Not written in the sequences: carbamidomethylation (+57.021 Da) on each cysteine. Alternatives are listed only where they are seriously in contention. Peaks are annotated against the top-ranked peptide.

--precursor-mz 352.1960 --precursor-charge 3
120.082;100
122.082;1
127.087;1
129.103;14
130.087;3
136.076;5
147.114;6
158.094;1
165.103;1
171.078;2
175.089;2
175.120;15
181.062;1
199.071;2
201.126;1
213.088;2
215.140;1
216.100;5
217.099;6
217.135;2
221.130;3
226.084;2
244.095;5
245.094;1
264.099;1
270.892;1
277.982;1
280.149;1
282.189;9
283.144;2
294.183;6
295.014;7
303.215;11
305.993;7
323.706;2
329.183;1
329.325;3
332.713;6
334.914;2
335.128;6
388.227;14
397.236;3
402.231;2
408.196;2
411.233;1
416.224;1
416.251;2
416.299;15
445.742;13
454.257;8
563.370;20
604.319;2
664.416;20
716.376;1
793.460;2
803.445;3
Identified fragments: imm F (120.082), y1-NH3 (158.094), y1 (175.120), internal-NE-CO (216.100), internal-NE-H2O (226.084), internal-NE (244.095), b2-NH3 (245.094), y4++ (282.189), y2 (303.215), y5-H2O++ (323.706), y5++ (332.713), y6-H2O++ (388.227), y6++ (397.236), y3 (416.299), y7-NH3++ (445.742), y7++ (454.257), y4 (563.370), y5 (664.416), y6 (793.460)
Top candidate: FNETFLKR - almost certain
PTMs: none | Theoretical neutral mass: 1053.5607 Da | Cleavages seen: 7 of 7

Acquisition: The biological source of the sample is Homo sapiens. How were the ions fragmented? By HCD.